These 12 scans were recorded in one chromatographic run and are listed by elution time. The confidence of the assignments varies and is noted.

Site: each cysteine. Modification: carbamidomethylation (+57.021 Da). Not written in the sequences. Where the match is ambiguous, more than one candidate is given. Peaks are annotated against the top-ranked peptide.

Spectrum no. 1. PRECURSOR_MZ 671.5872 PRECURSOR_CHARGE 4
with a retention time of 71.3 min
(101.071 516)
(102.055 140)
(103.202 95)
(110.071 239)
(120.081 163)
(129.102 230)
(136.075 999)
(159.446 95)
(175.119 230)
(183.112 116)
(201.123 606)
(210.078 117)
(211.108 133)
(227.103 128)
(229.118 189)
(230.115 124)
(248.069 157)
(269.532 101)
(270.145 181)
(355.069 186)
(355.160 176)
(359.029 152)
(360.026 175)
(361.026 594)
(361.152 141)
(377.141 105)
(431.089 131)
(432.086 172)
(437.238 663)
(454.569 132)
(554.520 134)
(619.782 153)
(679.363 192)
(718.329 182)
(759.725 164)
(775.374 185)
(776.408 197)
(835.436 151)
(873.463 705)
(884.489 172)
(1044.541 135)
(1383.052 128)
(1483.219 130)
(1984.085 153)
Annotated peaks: 136.075 is imm(Y); 873.463 is y8; 437.238 is y8^2+; 201.123 is a2; 101.071 is imm(Q); 110.071 is imm(H); 175.119 is y1; 679.363 is y6; 229.118 is b2; 355.160 is internal-PEQ; 102.055 is a1; 211.108 is b2-18; 227.103 is internal-PE; 230.115 is internal-TQ
Call: EVQPLHVVCPEQYTQPPPAQAHR as its M+2 isotope - low, 60%; anything else - low, 40%
Observed mass: 2682.320 Da (M+2 peak)

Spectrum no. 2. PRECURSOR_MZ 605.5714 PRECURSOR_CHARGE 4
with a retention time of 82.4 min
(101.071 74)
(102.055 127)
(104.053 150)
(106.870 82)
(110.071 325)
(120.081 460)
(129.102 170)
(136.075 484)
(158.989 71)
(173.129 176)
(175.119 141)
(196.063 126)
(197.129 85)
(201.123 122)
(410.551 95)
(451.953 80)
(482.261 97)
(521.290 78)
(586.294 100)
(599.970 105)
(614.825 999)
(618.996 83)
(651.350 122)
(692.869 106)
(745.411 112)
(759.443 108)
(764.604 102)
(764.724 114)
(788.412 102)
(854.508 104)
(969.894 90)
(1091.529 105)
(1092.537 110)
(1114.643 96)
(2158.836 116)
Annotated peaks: 614.825 is y10^2+; 120.081 is imm(F); 110.071 is imm(H); 104.053 is imm(M); 175.119 is y1; 102.055 is imm(E); 651.350 is y5; 692.869 is y12^2+; 788.412 is y6; 482.261 is b8^2+; 197.129 is internal-VP; 101.071 is imm(Q)
Call: KFLQMVSEAGVPELTHHEIPR as its M+1 isotope - high, 90%
Formula: C108H172N30O31S | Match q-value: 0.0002 | Species: Mus musculus | Observed mass: 2418.256 Da (M+1 peak) | Residues whose order the peaks leave open: K1-E8, G10-V11, P12-T15, H17-P20

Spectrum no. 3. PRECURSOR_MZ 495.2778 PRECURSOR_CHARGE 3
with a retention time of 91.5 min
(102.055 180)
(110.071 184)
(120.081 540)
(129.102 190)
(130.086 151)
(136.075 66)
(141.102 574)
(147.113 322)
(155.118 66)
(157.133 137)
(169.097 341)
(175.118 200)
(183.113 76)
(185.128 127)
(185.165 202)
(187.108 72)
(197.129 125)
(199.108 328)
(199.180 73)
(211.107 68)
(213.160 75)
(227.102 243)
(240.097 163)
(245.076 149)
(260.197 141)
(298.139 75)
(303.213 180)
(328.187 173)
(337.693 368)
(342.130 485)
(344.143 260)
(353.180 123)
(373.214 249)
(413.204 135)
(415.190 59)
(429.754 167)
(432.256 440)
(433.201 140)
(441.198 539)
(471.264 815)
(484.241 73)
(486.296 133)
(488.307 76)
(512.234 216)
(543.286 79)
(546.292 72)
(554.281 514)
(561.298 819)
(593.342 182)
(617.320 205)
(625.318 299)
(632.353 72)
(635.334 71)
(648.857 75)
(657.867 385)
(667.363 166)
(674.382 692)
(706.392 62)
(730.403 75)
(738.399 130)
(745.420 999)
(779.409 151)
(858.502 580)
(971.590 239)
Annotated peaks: 745.420 is y6; 561.298 is y4; 471.264 is y12^3+; 674.382 is y5; 858.502 is y7; 141.102 is a2; 441.198 is internal-PEDV; 554.281 is internal-PEDVI; 342.130 is internal-PED; 432.256 is y3; 657.867 is y11^2+; 337.693 is y5^2+; 169.097 is b2; 199.108 is internal-PE-28; 147.113 is y1; 625.318 is b6; 344.143 is internal-EDV; 373.214 is y6^2+; 227.102 is internal-PE; 971.590 is y8; 512.234 is b5; 185.165 is internal-VI-28; 129.102 is y1-18; 593.342 is y10^2+; 102.055 is imm(E); 303.213 is y2; 328.187 is internal-DVI; 429.754 is y7^2+; 667.363 is internal-PEDVIL; 130.086 is y1-17; 245.076 is internal-ED; 157.133 is internal-LA-28; 486.296 is y8^2+; 738.399 is b7; 185.128 is internal-LA; 543.286 is y4-18; 648.857 is y11-18^2+; 298.139 is b3; 213.160 is internal-VI; 484.241 is a5; 706.392 is y12^2+; 415.190 is internal-EER
Call: APEDVILALEERK as its M+1 isotope - very high, 99%
Formula: C65H111N17O22 | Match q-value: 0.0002 | Species: Mus musculus | Observed mass: 1482.812 Da (M+1 peak) | Residues whose order the peaks leave open: D4-V5

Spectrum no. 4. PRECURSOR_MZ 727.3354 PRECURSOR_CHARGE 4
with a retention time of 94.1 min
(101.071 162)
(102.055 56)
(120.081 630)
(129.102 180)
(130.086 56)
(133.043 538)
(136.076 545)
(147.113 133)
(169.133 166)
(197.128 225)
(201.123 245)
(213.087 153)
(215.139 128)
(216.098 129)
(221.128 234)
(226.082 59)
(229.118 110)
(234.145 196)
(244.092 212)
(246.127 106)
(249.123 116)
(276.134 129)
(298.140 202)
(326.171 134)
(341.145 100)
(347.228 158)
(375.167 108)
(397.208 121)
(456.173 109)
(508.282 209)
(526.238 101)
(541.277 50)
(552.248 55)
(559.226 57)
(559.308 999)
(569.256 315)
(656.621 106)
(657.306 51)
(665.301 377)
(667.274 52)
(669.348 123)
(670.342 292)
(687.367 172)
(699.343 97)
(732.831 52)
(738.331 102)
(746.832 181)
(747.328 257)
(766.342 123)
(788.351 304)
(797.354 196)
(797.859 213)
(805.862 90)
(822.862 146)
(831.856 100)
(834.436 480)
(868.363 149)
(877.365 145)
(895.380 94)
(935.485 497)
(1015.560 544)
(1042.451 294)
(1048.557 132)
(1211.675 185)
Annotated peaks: 120.081 is imm(F); 747.328 is y13^2+ iso1; 234.145 is y2; 746.832 is y13^2+; 129.102 is y1-18; 147.113 is y1; 766.342 is b7; 738.331 is y13-17^2+; 341.145 is y6^2+; 102.055 is imm(E); 130.086 is y1-17; 552.248 is y5
Call: KSFNDSSLFVSAEEFGHLLDENM[Oxidation]GSK as its M+2 isotope - very low, 10%; KSFN[Deamidated]DSSLFVSAEEFGHLLDENM[Oxidation]GSK as its M+1 isotope - very low, 10%; KSFNDSSLFVSAEEFGHLLDEN[Deamidated]M[Oxidation]GSK as its M+1 isotope - very low, 10%; anything else - moderate, 70%
The 1 Da shift has two readings: isotope or deamidation.
Observed mass: 2905.312 Da (M+2 peak)

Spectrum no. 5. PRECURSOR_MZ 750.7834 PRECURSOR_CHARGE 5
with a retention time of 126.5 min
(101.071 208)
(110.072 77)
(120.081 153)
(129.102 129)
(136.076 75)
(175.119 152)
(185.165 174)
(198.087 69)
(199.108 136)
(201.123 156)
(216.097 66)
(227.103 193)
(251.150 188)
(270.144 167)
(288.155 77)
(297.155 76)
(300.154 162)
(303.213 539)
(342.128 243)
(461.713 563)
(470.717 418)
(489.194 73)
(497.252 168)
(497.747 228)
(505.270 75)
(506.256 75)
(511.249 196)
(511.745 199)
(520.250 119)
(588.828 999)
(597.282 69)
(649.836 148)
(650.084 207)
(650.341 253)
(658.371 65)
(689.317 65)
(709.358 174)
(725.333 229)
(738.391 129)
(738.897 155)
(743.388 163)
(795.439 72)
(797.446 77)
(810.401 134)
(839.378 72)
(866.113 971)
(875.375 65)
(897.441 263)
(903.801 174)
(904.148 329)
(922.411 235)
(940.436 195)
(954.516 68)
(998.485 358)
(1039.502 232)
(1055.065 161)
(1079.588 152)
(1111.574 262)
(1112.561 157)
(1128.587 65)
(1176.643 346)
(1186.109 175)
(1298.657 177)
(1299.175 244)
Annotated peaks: 461.713 is b8-18^2+; 303.213 is y2; 470.717 is b8^2+; 998.485 is y9; 904.148 is y24^3+; 897.441 is y8; 1111.574 is y10; 1299.175 is y23^2+; 342.128 is internal-PED; 922.411 is b8-18; 1039.502 is b9; 725.333 is b6; 101.071 is imm(Q); 511.745 is b9-17^2+; 511.249 is b9-18^2+; 940.436 is b8; 227.103 is internal-PE; 251.150 is b2; 1186.109 is y21^2+; 709.358 is y6; 300.154 is internal-IAD; 1055.065 is y19^2+; 201.123 is internal-TV; 120.081 is imm(F); 175.119 is y1; 199.108 is internal-PE-28; 810.401 is y7; 520.250 is b9^2+; 110.072 is imm(H); 505.270 is y4; 489.194 is internal-PEDF; 839.378 is b7; 198.087 is internal-NT-18; 597.282 is b5; 216.097 is internal-NT; 689.317 is internal-PEDFSI; 1128.587 is y20^2+
Call: IHCSVQNTVIPEDFSIADKIQ[Deamidated]QILTSTGFSDKR as its M+1 isotope - low, 45%; IHCSVQNTVIPEDFSIADKIQQ[Deamidated]ILTSTGFSDKR as its M+1 isotope - very low, 35%; IHCSVQNTVIPEDFSIADKIQQILTSTGFSDKR as its M+2 isotope - very low, 10%
The 1 Da shift has two readings: isotope or deamidation.
Species: Mus musculus | Observed mass: 3748.881 Da (M+1 peak)

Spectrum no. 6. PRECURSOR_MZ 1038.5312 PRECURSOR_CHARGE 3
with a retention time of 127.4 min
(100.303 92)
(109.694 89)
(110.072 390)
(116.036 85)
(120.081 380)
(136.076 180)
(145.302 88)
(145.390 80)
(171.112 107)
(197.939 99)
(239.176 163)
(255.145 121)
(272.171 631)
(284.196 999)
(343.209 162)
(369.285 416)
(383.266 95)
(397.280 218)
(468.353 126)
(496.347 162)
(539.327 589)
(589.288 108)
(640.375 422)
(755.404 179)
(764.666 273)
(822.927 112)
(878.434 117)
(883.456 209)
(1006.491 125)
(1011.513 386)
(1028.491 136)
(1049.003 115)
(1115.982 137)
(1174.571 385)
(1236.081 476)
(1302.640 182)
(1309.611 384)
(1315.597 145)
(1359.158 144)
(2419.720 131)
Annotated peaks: 284.196 is b3; 272.171 is y2; 539.327 is y5; 1236.081 is y20^2+; 640.375 is y6; 369.285 is a4; 110.072 is imm(H); 1011.513 is y9; 1174.571 is y10; 1309.611 is y21^2+; 120.081 is imm(F); 397.280 is b4; 883.456 is y8; 1302.640 is y11; 136.076 is imm(Y); 755.404 is y7; 496.347 is b5; 343.209 is y3; 1359.158 is y22^2+; 468.353 is a5; 255.145 is y2-17; 171.112 is b2; 383.266 is internal-GLLV
Call: LGLLVFPYLHQ[Deamidated]DWEVQYQQDTPVAPR - moderate, 80%; anything else - very low, 20%
Observed mass: 3112.572 Da

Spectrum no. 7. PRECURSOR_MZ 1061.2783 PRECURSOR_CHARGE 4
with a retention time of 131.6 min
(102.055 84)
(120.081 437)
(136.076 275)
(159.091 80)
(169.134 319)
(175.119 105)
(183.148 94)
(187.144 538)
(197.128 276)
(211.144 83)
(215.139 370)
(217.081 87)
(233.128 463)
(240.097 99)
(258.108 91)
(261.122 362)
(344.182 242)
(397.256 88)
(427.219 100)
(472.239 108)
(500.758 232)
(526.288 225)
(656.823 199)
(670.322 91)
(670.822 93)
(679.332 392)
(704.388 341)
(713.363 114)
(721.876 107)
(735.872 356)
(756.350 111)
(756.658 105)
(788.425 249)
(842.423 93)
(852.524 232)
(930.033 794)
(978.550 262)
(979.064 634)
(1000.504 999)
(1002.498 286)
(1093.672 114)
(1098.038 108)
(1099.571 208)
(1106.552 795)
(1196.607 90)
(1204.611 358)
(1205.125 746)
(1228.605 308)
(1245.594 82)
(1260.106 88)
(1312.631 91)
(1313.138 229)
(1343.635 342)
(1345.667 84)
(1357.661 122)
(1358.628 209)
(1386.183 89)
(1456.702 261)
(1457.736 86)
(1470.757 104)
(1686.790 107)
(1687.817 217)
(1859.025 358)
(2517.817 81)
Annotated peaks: 1000.504 is y8; 1106.552 is y19^2+; 187.144 is a2; 120.081 is imm(F); 679.332 is b12^2+; 215.139 is b2; 1204.611 is y21^2+; 735.872 is b13^2+; 1343.635 is y11; 1228.605 is y10; 197.128 is b2-18; 136.076 is imm(Y); 788.425 is y6; 344.182 is b3; 500.758 is y8^2+; 1313.138 is y23^2+ iso1; 526.288 is internal-PLSEV; 1687.817 is b15-17; 1099.571 is y9; 1357.661 is b12; 472.239 is b4; 1098.038 is y19-17^2+; 1470.757 is b13; 427.219 is internal-PLSE; 240.097 is internal-EQ-18; 183.148 is internal-PL-28; 842.423 is b7; 670.822 is b12-17^2+; 258.108 is internal-EQ; 1312.631 is y23^2+; 670.322 is b12-18^2+; 1386.183 is y24^2+; 397.256 is y3; 217.081 is internal-DT; 102.055 is imm(E); 211.144 is internal-PL
Call: TLEQLQEKDTGNIFSEPVPLSEVTELDEVPDYLDHIK as its M+1 isotope - high, 90%
Formula: C188H294N44O67 | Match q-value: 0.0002 | Species: Mus musculus | Observed mass: 4241.084 Da (M+1 peak) | Residues whose order the peaks leave open: T1-L2, L5-E7, K8-N12, S15-E16, P17-V18, P19-L26, P30-D31, Y32-D34, H35-K37

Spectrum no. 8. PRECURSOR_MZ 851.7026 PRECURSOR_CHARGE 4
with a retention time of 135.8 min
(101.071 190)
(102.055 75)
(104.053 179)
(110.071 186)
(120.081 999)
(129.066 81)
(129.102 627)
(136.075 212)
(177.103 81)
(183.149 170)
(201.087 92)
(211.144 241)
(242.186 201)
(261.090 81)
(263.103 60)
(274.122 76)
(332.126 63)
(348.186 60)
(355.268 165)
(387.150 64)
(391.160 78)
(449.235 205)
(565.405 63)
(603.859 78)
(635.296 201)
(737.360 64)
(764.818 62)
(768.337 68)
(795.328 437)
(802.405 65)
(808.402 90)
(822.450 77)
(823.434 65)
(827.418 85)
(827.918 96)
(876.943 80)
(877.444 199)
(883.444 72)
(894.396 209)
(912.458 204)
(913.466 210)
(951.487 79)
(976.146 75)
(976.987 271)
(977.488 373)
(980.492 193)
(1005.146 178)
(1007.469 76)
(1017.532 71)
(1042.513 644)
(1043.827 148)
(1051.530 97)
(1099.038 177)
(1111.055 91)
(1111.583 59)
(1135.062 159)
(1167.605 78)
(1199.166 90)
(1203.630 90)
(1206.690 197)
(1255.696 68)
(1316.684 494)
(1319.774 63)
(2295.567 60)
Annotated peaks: 1042.513 is y20^2+; 129.102 is y1-18; 1316.684 is y13; 795.328 is y8; 977.488 is y19^2+ iso1; 976.987 is y19^2+; 211.144 is internal-LP; 894.396 is y9; 449.235 is y5; 912.458 is y18^2+; 242.186 is b2; 635.296 is y7; 877.444 is y17^2+ iso1; 1206.690 is b11; 101.071 is imm(Q); 110.071 is imm(H); 104.053 is imm(M); 1099.038 is y21^2+; 183.149 is internal-LP-28; 355.268 is b3; 827.918 is y16^2+ iso1; 201.087 is internal-AE; 827.418 is y16^2+; 261.090 is internal-ME; 876.943 is y17^2+; 603.859 is b11^2+; 1007.469 is y10; 102.055 is imm(E); 387.150 is internal-EEQ; 565.405 is b5; 1319.774 is b12; 332.126 is internal-MEA; 348.186 is y4
Call: LKLPILAEEQAIMEAVAEHPIVIVCGETGSGK as its M+1 isotope - very high, 98%
Formula: C150H252N38O47S2 | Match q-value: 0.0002 | Species: Mus musculus | Observed mass: 3402.781 Da (M+1 peak) | Residues whose order the peaks leave open: L1-K2, P4-I5, L6-A11, A17-H19, P20-V22, G26-E27, G29-K32

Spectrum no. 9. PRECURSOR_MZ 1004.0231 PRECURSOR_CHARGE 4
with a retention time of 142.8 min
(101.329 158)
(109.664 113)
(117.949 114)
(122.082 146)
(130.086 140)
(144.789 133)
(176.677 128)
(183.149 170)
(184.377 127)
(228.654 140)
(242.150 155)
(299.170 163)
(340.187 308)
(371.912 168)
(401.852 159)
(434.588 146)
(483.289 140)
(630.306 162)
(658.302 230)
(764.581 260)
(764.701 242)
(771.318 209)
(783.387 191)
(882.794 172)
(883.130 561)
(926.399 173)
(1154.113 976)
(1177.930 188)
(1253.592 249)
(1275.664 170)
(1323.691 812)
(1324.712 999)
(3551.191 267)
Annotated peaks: 1154.113 is y21^2+; 1323.691 is y24^2+; 883.130 is y24^3+ iso1; 340.187 is internal-LPE; 1253.592 is b13; 882.794 is y24^3+; 299.170 is b3; 242.150 is internal-AVA; 483.289 is b5
Call: QAVALPEPSTSDGLPIEPDTTATSPSHETIDLLVQILR as its M+1 isotope - low, 60%; anything else - low, 40%
Observed mass: 4012.063 Da (M+1 peak)

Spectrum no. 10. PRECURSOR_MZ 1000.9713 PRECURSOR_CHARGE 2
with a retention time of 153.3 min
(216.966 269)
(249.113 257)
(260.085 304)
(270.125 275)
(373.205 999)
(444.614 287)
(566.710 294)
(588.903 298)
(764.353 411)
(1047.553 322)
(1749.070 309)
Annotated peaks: 373.205 is y3; 1047.553 is y8; 260.085 is b3
Call: SGDSEFSELLDIWFPEK as its M+2 isotope - low, 60%; anything else - low, 40%
Observed mass: 1999.928 Da (M+2 peak)

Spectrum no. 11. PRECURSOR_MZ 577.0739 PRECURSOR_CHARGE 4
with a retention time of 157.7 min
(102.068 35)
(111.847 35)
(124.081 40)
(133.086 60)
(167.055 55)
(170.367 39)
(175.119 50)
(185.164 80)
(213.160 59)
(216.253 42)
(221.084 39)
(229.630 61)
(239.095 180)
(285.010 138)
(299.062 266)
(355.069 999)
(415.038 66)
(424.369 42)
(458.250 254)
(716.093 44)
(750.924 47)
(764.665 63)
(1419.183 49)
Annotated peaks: 458.250 is y3; 185.164 is a2; 229.630 is y3^2+; 213.160 is b2; 175.119 is y1
Call: LVLDTVNEVSHALLELVPWR as its M+2 isotope - very low, 35%; anything else - moderate, 65%
Observed mass: 2304.266 Da (M+2 peak)

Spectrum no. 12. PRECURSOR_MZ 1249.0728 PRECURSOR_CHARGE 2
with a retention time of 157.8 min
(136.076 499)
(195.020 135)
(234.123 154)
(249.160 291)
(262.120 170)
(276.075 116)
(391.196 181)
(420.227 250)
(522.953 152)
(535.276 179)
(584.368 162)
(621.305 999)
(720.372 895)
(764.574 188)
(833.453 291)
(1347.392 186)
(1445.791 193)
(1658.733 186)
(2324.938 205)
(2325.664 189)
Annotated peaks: 621.305 is y5; 720.372 is y6; 136.076 is imm(Y); 833.453 is y7; 249.160 is a2; 420.227 is y3; 391.196 is b3; 262.120 is internal-NF; 234.123 is internal-NF-28
Call: YLNFDDFEEDFNLIVSNCLK as its M+2 isotope - high, 85%; YLNFDDFEEDFN[Deamidated]LIVSNCLK as its M+1 isotope - very low, 5%
The 1 Da shift has two readings: isotope or deamidation.
Formula: C113H163N25O37S | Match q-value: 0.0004 | Species: Mus musculus | Observed mass: 2496.131 Da (M+2 peak) | Residues whose order the peaks leave open: Y1-N3, F4-L13, S16-N17, C18-K20

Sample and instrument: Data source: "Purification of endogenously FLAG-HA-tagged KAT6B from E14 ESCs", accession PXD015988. This sample is of Mus musculus origin. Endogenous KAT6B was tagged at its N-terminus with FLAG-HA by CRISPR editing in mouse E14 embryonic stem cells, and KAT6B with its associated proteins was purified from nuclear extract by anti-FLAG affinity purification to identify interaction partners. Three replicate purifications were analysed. Nuclear extract, anti-FLAG bead pull-down, 3xFLAG peptide elution, SDS-PAGE, in-gel trypsin digestion, StageTip cleanup; nanoLC on 50 cm EASY-Spray column, Orbitrap Fusion Lumos DDA with HCD and ion trap MS2. Recorded for this sample: strain: E14 embryonic stem cells; material: nuclear extract; genotype: endogenous N-terminal FLAG-HA-tagged Kat6b; treatment: FLAG affinity purification, bait KAT6B; extract: anti-FLAG pull-down eluate, in-gel trypsin digest. Peptides were generated by digestion with trypsin. Run on Orbitrap Fusion Lumos, fragmented with HCD.